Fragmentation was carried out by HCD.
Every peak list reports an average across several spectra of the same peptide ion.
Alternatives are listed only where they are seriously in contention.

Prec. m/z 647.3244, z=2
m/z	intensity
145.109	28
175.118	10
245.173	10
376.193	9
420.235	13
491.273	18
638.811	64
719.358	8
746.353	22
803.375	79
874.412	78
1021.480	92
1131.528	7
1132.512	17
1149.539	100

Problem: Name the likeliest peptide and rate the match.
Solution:
1. (+144.10)-QFAGGGGAGASGGR, very strong

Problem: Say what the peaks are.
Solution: 145.109 (whole tag) | 175.118 (y1) | 245.173 (a1) | 376.193 (y4) | 420.235 (b2) | 491.273 (b3) | 638.811 (precursor-NH3++) | 719.358 (b7) | 746.353 (y10) | 803.375 (y11) | 874.412 (y12) | 1021.480 (y13)

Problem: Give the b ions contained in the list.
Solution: b2, b3 and b7.

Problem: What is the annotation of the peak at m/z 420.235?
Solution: m/z 420.235 = b2; the first 2 residues (QF), charge 1+.

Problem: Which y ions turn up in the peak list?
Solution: y1, y4, y10, y11, y12 and y13.